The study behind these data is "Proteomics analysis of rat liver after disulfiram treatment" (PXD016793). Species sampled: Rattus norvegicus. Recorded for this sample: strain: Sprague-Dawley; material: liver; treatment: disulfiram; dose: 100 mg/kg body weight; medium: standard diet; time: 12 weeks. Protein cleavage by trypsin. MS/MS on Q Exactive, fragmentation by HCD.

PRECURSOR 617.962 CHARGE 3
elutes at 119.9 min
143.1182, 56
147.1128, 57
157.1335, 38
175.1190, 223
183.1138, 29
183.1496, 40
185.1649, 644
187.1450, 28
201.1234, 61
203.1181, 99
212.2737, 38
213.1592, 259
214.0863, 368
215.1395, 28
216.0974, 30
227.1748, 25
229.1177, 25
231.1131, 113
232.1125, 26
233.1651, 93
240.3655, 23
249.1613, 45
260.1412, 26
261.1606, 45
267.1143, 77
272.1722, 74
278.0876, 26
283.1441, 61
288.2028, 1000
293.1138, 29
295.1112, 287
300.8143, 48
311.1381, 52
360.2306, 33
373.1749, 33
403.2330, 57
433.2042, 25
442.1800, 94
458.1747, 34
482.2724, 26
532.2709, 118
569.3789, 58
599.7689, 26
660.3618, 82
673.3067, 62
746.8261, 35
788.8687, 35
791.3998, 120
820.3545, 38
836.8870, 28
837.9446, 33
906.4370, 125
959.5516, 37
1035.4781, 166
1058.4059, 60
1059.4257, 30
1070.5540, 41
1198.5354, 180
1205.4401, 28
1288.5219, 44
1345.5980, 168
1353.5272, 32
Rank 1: VLFM(+15.99)FYEDMKEDIR (prob. 0.99)
Elemental formula: C84H126N18O25S2
Theoretical neutral mass: 1850.8583 Da
Explained intensity: 71%
Backbone bonds with an ion: 12 of 13
Measured neutral mass: 1850.864 Da
Residues the ladder does not order: V1-L2
Labelled peaks: 175.1190 [y1]; 185.1649 [a2]; 201.1234 [internal DI-CO]; 213.1592 [b2]; 229.1177 [internal DI]; 233.1651 [internal LF-CO]; 260.1412 [internal MK]; 261.1606 [internal LF]; 267.1143 [internal FM(+15.99)-CO]; 283.1441 [internal FY-CO]; 288.2028 [y2]; 293.1138 [internal YE]; 295.1112 [internal FM(+15.99)]; 311.1381 [internal FY]; 360.2306 [b3]; 403.2330 [y3]; 442.1800 [internal FM(+15.99)F]; 458.1747 [internal M(+15.99)FY]; 532.2709 [y4]; 599.7689 [y9++]; 660.3618 [y5]; 673.3067 [y10++]; 746.8261 [y11++]; 791.3998 [y6]; 820.3545 [y12++]; 906.4370 [y7]; 1035.4781 [y8]; 1198.5354 [y9]; 1345.5980 [y10]